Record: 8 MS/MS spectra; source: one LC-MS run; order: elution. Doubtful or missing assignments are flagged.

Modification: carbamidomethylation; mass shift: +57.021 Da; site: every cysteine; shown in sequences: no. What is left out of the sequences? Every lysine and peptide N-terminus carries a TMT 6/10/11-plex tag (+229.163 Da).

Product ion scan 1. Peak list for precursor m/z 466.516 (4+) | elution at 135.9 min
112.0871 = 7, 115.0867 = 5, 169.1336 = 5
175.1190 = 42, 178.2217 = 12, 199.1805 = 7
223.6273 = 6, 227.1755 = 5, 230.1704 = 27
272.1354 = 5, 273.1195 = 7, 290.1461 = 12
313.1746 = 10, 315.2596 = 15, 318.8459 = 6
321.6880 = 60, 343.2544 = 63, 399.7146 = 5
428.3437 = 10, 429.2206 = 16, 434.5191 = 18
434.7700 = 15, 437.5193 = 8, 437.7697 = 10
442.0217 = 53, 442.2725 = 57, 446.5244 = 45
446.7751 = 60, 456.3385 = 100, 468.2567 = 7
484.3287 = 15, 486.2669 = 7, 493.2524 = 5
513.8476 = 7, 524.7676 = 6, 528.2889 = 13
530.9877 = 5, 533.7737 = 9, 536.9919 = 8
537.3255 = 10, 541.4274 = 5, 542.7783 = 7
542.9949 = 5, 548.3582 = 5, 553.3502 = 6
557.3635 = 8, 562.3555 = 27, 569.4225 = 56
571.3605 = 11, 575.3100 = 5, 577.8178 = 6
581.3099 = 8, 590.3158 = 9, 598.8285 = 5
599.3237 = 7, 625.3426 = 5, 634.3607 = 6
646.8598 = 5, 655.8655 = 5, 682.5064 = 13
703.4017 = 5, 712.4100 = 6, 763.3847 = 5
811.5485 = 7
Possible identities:
#1 LLLLERSS(+79.97)PVRDR, probability 85%
#2 LLLLERS(+79.97)SPVRDR, probability 15%
These differ only in where the modification sits.
Chemical formula: C75[13C]4H141N23[15N]O25P | Measured neutral mass: 1862.035 Da
Interpreted peaks under the best match: y1 175.1190, y2 290.1461, y3++ 223.6273, y5++ 321.6880, b1 343.2544, b2 456.3385, b3 569.4225, b4 682.5064, b5 811.5485, b6++ 484.3287, y2-H2O 272.1354, y2-NH3 273.1195, y3-NH3 429.2206, y4-NH3 528.2889, y5-NH3 625.3426, y5-NH3++ 313.1746, y7-H3PO4++ 399.7146, y10-H3PO4++ 598.8285, b8-H3PO4++ 562.3555, a1 315.2596, a2 428.3437, a3 541.4274, prec-H3PO4++++ 442.0217, internal LL-CO 199.1805, internal LL 227.1755, internal PVRD 468.2567, internal LERS 486.2669, R-NH3 immonium 112.0871, cleaved tag 230.1704, prec-H3PO4++++ M+1 442.2725

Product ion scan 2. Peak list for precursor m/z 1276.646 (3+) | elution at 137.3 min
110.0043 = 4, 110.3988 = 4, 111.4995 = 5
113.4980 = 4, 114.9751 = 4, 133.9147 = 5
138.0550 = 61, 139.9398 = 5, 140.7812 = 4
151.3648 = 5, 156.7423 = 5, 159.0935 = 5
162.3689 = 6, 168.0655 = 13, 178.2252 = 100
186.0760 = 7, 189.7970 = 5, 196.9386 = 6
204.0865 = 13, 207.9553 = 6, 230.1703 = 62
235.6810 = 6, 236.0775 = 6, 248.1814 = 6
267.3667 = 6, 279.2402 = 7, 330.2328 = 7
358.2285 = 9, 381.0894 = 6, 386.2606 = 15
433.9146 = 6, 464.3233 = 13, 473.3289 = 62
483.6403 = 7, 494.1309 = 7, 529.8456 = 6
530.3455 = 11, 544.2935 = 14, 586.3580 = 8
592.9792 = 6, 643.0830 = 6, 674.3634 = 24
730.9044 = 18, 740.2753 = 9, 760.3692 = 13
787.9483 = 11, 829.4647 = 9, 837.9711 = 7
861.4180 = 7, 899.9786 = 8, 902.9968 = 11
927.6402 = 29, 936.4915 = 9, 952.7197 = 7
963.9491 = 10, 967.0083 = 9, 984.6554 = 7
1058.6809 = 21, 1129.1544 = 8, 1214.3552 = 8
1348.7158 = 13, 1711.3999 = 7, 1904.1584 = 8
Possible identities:
#1 QADSETKEIITEEPS(+79.97)EEEADMPKPK, probability 90%
Chemical formula: C150[13C]16H272N33[15N]4O60PS | Measured neutral mass: 3826.916 Da
Interpreted peaks: y2 473.3289, y4 927.6402, y4++ 464.3233, y5 1058.6809, y5++ 529.8456, b1 358.2285, b3 544.2935, b5 760.3692, b6 861.4180, b8++ 674.3634, b9++ 730.9044, b11++ 837.9711, b13++ 967.0083, b11-NH3++ 829.4647, a1 330.2328, internal MPK 586.3580, cleaved tag 230.1703

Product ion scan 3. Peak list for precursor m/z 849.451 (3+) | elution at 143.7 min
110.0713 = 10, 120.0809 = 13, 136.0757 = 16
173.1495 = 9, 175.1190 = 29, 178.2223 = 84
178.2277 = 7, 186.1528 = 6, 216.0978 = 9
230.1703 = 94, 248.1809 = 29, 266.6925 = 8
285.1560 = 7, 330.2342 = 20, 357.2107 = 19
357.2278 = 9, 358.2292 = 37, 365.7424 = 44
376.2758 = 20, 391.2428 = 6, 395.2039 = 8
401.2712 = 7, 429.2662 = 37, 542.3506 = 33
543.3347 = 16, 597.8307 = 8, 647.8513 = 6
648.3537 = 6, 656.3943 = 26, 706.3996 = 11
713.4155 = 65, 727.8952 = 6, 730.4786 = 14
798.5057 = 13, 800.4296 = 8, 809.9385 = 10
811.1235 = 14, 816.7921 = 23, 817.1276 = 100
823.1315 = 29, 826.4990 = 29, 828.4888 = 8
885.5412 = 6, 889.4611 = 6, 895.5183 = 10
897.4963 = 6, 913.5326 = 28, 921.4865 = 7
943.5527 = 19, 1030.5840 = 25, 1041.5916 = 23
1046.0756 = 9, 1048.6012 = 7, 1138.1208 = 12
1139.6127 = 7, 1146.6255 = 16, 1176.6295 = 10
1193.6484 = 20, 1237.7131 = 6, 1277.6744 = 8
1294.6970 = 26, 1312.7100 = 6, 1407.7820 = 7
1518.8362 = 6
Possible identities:
#1 QALNGLSQLTYSSGS(+79.97)PTKR, probability 95%
Chemical formula: C101[13C]8H183N28[15N]2O37P | Measured neutral mass: 2545.331 Da
Interpreted peaks: y1 175.1190, y2++ 266.6925, y4 730.4786, y4++ 365.7424, b1 358.2292, b2 429.2662, b3 542.3506, b4 656.3943, b5 713.4155, b6 826.4990, b7 913.5326, b8 1041.5916, y4-NH3++ 357.2278, y7-H3PO4 943.5527, y8-H3PO4 1030.5840, y9-H3PO4 1193.6484, y10-H3PO4 1294.6970, y10-H3PO4++ 647.8513, y11-H3PO4 1407.7820, y18-H3PO4++ 1046.0756, b7-H2O 895.5183, b10-H2O 1237.7131, a1 330.2342, a2 401.2712, a6 798.5057, a7 885.5412, prec-H3PO4+++ 816.7921, internal SQ 216.0978, internal LNG 285.1560, Y immonium 136.0757, cleaved tag 230.1703, y10-H3PO4++ M+1 648.3537

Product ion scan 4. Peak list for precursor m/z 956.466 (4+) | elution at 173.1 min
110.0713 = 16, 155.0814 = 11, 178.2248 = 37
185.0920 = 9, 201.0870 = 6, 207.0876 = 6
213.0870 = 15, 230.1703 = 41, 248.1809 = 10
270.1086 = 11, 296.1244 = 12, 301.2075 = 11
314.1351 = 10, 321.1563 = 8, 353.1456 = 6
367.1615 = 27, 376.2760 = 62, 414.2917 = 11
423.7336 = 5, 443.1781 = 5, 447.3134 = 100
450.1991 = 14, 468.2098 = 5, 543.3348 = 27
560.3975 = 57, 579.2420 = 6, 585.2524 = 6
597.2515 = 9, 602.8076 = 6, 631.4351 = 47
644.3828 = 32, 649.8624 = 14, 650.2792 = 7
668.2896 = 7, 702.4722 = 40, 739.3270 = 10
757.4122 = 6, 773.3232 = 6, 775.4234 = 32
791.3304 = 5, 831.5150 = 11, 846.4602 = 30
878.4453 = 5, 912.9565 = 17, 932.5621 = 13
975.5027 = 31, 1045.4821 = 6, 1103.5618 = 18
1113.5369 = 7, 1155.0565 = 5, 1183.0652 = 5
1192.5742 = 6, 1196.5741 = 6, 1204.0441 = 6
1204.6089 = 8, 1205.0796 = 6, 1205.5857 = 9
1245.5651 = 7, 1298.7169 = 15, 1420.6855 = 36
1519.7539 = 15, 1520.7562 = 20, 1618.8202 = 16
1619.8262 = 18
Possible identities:
#1 ALETMAEQTTDVVHS(+79.97)PSTDTTPGPDTEAALAK, probability 85%
#2 ALETMAEQTTDVVHSPSTDTT(+79.97)PGPDTEAALAK, probability 5%
These differ only in where the modification sits.
Chemical formula: C153[13C]8H263N38[15N]2O62PS | Measured neutral mass: 3821.835 Da
Interpreted peaks under the best match: y1 376.2760, y2 447.3134, y3 560.3975, y4 631.4351, y5 702.4722, y6 831.5150, y7 932.5621, y11 1298.7169, y11++ 649.8624, b1 301.2075, b2 414.2917, b3 543.3348, b4 644.3828, b5 775.4234, b6 846.4602, b7 975.5027, b8 1103.5618, b9 1204.6089, b11 1420.6855, b12 1519.7539, b13 1618.8202, b14++ 878.4453, b5-H2O 757.4122, b15-H3PO4++ 912.9565, b17-NH3++ 1045.4821, b20-NH3++ 1204.0441, internal PG 155.0814, internal PS 185.0920, internal AE 201.0870, internal PD 213.0870, internal GPD 270.1086, internal PDT-H2O 296.1244, internal PDT 314.1351, internal PGPD 367.1615, internal PDTE 443.1781, internal PGPDT 468.2098, internal PDTEAA 585.2524, internal PGPDTE 597.2515, H immonium 110.0713, cleaved tag 230.1703, b12 M+1 1520.7562, b13 M+1 1619.8262

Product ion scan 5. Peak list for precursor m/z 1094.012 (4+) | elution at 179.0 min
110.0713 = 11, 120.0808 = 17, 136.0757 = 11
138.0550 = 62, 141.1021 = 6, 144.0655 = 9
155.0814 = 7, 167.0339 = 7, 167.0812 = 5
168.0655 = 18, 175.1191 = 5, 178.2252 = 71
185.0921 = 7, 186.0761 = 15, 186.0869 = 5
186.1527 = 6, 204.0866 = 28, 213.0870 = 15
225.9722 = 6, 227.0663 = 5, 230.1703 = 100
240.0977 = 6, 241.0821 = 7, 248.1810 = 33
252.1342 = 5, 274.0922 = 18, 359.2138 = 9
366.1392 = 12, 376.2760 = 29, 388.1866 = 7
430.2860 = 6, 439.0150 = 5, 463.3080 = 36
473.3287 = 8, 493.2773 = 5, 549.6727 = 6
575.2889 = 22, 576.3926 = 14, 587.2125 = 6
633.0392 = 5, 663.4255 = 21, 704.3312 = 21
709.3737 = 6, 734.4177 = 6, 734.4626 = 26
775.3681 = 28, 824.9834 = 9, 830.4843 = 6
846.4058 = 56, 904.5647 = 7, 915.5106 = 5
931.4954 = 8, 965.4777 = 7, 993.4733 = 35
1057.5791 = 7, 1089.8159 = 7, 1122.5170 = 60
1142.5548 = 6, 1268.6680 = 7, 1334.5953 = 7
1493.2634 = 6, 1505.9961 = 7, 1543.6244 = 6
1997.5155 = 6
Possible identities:
#1 ETDEAAFEPDY(+79.97)NESDSESNVSVKEEEAVASISK, probability 25%
#2 ETDEAAFEPDYNES(+79.97)DSESNVSVKEEEAVASISK, probability 20%
#3 ETDEAAFEPDYNESDS(+79.97)ESNVSVKEEEAVASISK, probability 15%
#4 ETDEAAFEPDYNESDSES(+79.97)NVSVKEEEAVASISK, probability 15%
#5 other, probability 25%
These differ only in where the modification sits.
Measured neutral mass: 4372.019 Da
Interpreted peaks under the best match: y1 376.2760, y2 463.3080, y3 576.3926, y4 663.4255, y5 734.4626, y7 904.5647, y11++ 824.9834, b1 359.2138, b3 575.2889, b4 704.3312, b5 775.3681, b6 846.4058, b7 993.4733, b8 1122.5170, b10 1334.5953, y20-NH3++ 1268.6680, a7 965.4777, internal PD-CO 185.0921, internal PD 213.0870, F immonium 120.0808, Y immonium 136.0757, cleaved tag 230.1703

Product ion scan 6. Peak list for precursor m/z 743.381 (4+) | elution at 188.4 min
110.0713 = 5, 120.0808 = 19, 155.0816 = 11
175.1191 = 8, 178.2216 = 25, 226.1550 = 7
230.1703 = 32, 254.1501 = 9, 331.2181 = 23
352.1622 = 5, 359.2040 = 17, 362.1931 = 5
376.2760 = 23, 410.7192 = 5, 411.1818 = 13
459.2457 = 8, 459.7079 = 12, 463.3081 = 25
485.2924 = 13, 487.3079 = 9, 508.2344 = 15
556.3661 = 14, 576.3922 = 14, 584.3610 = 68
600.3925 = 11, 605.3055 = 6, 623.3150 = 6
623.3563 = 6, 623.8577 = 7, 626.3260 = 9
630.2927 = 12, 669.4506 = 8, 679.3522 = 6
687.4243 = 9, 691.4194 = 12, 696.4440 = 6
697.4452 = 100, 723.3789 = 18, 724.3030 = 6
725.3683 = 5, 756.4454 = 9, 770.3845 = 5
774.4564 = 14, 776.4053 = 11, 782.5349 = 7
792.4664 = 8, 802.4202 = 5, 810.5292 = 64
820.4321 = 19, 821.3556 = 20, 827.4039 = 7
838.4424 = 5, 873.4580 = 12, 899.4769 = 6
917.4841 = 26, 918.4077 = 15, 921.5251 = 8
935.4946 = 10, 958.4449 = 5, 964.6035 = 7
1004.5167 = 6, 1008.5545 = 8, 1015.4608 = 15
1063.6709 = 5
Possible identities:
#1 TPGVLLPGVGGPSAFGMTSPPPPTS(+79.97)PSR, probability 90%
#2 TPGVLLPGVGGPSAFGMTSPPPPT(+79.97)SPSR, probability 5%
These differ only in where the modification sits.
Chemical formula: C127[13C]4H210N32[15N]O41PS | Measured neutral mass: 2969.495 Da
Interpreted peaks under the best match: y1 175.1191, y3 359.2040, y6 724.3030, y7 821.3556, y7++ 411.1818, y8 918.4077, y8++ 459.7079, y9 1015.4608, y9++ 508.2344, b1 331.2181, b3 485.2924, b4 584.3610, b5 697.4452, b6 810.5292, b8 964.6035, b9 1063.6709, y6-H3PO4 626.3260, y7-H3PO4 723.3789, y7-H3PO4++ 362.1931, y8-H3PO4 820.4321, y8-H3PO4++ 410.7192, y9-H3PO4 917.4841, y9-H3PO4++ 459.2457, y10-H3PO4 1004.5167, a4 556.3661, a5 669.4506, a6 782.5349, internal PG 155.0816, internal PGV 254.1501, F immonium 120.0808, cleaved tag 230.1703

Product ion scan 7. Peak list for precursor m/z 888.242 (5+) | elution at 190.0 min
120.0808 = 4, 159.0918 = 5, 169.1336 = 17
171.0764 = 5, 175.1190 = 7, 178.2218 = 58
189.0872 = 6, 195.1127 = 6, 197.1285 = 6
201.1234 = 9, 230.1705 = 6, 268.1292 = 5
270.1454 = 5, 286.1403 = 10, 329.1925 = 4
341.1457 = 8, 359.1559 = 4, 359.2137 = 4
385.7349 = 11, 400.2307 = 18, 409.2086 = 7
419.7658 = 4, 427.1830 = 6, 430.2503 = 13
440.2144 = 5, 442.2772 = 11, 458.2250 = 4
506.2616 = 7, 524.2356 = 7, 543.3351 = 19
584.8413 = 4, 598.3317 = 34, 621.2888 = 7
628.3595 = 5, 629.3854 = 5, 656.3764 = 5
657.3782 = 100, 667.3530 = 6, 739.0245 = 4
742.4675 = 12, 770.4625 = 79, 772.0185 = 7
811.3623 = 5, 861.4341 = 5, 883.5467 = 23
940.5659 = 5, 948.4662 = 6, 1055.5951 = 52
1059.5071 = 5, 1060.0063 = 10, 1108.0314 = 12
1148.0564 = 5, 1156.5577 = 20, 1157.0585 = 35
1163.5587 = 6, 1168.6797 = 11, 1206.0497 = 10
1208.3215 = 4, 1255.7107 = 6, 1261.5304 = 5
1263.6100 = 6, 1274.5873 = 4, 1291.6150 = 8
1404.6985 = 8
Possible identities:
#1 EALNIIGDISTSTVSTPVPPPVDDTWLQNTSGHS(+79.97)PTPQR, probability 98%
Chemical formula: C187[13C]4H304N50[15N]O68P | Measured neutral mass: 4436.174 Da
Interpreted peaks: y1 175.1190, y3 400.2307, y5 598.3317, y11 1261.5304, b1 359.2137, b2 430.2503, b3 543.3351, b4 657.3782, b5 770.4625, b6 883.5467, b7 940.5659, b8 1055.5951, b9 1168.6797, b10 1255.7107, y6-H3PO4 667.3530, y8-H3PO4 861.4341, y9-H3PO4 948.4662, y11-H3PO4 1163.5587, y12-H3PO4 1291.6150, y13-H3PO4 1404.6985, y19-H3PO4++ 1059.5071, y20-H3PO4++ 1108.0314, y21-H3PO4++ 1156.5577, a4 629.3854, a5 742.4675, internal PV-CO 169.1336, internal ST-H2O 171.0764, internal ST 189.0872, internal PP 195.1127, internal PV 197.1285, internal IS 201.1234, internal IGD 286.1403, internal PPVD 409.2086, internal PVDD 427.1830, internal PPPVD 506.2616, internal PPVDD 524.2356, internal PPPVDD 621.2888, W immonium 159.0918, cleaved tag 230.1705, y19-H3PO4++ M+1 1060.0063, y21-H3PO4++ M+1 1157.0585

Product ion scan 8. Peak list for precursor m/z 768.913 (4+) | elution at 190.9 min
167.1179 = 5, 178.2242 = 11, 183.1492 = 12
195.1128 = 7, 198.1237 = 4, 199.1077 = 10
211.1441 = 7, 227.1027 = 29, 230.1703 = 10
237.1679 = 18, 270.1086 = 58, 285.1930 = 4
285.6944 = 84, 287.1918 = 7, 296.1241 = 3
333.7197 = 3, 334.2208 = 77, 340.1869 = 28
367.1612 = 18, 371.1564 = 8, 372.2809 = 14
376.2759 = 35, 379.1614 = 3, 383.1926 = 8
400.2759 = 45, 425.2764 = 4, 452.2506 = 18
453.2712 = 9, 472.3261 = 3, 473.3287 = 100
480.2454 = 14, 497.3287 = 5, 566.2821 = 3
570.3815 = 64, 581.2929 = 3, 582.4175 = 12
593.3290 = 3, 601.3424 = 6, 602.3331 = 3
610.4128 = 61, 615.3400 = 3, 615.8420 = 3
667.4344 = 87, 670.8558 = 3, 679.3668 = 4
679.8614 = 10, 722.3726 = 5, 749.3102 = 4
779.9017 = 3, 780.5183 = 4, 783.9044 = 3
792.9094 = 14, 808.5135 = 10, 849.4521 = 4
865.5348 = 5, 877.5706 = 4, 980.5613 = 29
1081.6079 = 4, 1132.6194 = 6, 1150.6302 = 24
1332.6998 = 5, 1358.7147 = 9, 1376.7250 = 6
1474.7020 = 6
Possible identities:
#1 GIPLPTGDTS(+79.97)PEPELLPGDPLPPPK, probability 95%
Chemical formula: C132[13C]8H225N28[15N]2O44P | Measured neutral mass: 3071.623 Da
Interpreted peaks: y1 376.2759, y2 473.3287, y2++ 237.1679, y3 570.3815, y3++ 285.6944, y4 667.4344, y4++ 334.2208, y5 780.5183, y6 877.5706, b1 287.1918, b2 400.2759, b3 497.3287, b4 610.4128, b6 808.5135, b7 865.5348, b8 980.5613, b9 1081.6079, b12 1474.7020, b10-H3PO4 1150.6302, b12-H3PO4 1376.7250, a2 372.2809, a4 582.4175, internal PP-CO 167.1179, internal IP-CO 183.1492, internal PP 195.1128, internal PT 199.1077, internal IP 211.1441, internal PE 227.1027, internal PGD 270.1086, internal PEL 340.1869, internal PGDP 367.1612, internal PTGD 371.1564, internal LPGD 383.1926, internal PELL 453.2712, internal PGDPL 480.2454, internal PEPEL 566.2821, internal PLPTGD 581.2929, internal PEPELL 679.3668, cleaved tag 230.1703

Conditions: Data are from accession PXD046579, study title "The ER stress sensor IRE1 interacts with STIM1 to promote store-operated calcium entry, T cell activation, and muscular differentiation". This one is from Mus musculus. Lysis, trypsin digestion, TMT labelling, pooling, Fe-NTA phosphopeptide enrichment; nanoLC C18 180 min gradient on Orbitrap Fusion Lumos, DDA with HCD MS2 in Orbitrap. Digested with trypsin. Fragmentation was carried out by HCD, with Orbitrap Fusion Lumos as the instrument.